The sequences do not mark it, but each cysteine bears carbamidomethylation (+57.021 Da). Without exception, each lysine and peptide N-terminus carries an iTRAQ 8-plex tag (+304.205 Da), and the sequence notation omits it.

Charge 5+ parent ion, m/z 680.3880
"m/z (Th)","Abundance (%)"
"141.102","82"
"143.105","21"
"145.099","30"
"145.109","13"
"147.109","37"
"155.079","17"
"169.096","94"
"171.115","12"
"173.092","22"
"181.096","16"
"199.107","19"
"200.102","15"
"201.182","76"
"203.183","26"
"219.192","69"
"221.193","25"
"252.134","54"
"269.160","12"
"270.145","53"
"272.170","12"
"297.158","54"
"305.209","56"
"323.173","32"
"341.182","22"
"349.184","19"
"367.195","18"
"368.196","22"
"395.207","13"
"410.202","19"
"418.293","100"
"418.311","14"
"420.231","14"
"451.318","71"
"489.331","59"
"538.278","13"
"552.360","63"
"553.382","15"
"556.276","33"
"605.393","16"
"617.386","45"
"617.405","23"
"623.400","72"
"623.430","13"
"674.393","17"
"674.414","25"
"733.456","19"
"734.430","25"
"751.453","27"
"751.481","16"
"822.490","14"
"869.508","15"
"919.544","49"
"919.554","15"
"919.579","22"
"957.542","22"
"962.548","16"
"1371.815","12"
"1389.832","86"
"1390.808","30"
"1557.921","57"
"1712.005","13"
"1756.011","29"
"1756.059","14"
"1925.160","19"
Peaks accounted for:
* 252.13 = int(APT-18)
* 270.15 = int(APT)
* 305.21 = tag ion
* 341.18 = int(APAT)
* 367.20 = int(PAPT)
* 418.29 = b1
* 451.32 = y1
* 489.33 = b2
* 552.36 = y2
* 605.39 = y3-18
* 617.39 = b3
* 623.40 = y3
* 674.41 = b4
* 733.46 = y4-18
* 734.43 = y4-17
* 751.45 = y4
* 822.49 = y5
* 869.51 = b12-18^2
* 919.55 = y6
* 957.54 = b7
* 962.55 = b14^2
* 1371.82 = b8-18
* 1389.83 = b8
* 1557.92 = b10
* 1756.01 = b12
Call: LAQGPGEKPAPTPAPATASQPAQATK
Confidence: firm, 99%
Next best: n/a
Modifications: only the fixed ones
Elemental formula: C129[13C]21H249N40[15N]3O45
Theoretical neutral mass: 3396.9133 Da
Precursor mass error: -2.9 ppm
Bond coverage: 15 of 25
Species: Arachis hypogaea
Order not fixed by the main ion series: P5-E7, P9-A10, P11-T12, P13-A14, P15-Q20

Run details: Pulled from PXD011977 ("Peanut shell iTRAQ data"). Taxonomy: Arachis hypogaea. Enzyme: trypsin. Recorded on TripleTOF 5600.